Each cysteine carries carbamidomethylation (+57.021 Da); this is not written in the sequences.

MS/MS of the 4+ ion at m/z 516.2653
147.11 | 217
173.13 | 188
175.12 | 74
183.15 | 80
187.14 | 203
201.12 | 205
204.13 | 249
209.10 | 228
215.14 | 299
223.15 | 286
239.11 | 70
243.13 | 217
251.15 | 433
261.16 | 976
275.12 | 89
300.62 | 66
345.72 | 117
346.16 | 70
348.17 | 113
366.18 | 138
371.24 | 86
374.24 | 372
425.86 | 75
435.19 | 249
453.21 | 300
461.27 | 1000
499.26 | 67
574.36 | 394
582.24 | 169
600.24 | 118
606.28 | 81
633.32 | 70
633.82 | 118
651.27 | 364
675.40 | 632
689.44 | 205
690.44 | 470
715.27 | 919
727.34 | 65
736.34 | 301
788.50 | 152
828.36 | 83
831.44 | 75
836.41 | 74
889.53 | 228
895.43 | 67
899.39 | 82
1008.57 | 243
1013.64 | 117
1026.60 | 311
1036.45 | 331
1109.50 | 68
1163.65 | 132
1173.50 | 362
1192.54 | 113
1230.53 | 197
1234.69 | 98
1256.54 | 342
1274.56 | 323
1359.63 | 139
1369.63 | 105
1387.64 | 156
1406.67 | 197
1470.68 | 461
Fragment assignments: 147.11 [y1 +K], 204.13 [y2 +G], 261.16 [y3 +G], 374.24 [y4 +I], 461.27 [y5 +S], 574.36 [y6 +L], 675.40 [y7 +T], 889.53 [y9 +TL], 1026.60 [y10 +H], 1163.65 [y11 +H], 1234.69 [y12 +A], 251.15 [b2 +HL], 366.18 [b3 +D], 453.21 [b4 +S], 600.24 [b5 +M[+15.9949]], 300.62 [b5++], 715.27 [b6 +D], 828.36 [b7 +I], 899.39 [b8 +A], 1036.45 [b9 +H], 1173.50 [b10 +H], 1274.56 [b11 +T], 1387.64 [b12 +L], 1008.57 [y10-H2O], 348.17 [b3-H2O], 435.19 [b4-H2O], 582.24 [b5-H2O], 651.27 [b6-CH4SO], 1109.50 [b10-CH4SO], 1256.54 [b11-H2O], 1369.63 [b12-H2O], 1470.68 [b13-H2O], 223.15 [a2], 173.13 [internal LS-CO], 187.14 [internal TL-CO], 201.12 [internal LS], 209.10 [internal AH], 215.14 [internal TL], 239.11 [internal HT], 275.12 [internal HH], 346.16 [internal AHH]
First choice: HLDSM[+15.9949]DIAHHTLTLSIGGK (99%)
Calculated mass: 2061.0313 Da; Bond coverage: 17 of 18; Order taken from the database: H1-L2

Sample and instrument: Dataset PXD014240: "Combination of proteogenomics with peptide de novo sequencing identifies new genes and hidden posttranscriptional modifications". Taxon: Sordaria macrospora. Sample conditions: strain: R19027 (wild type); genotype: wild type; genome: PRJNA391581; material: mycelium; time: 7 days; medium: BMM liquid medium; method: trypsin digestion, pH 8. Proteolytic enzyme: trypsin.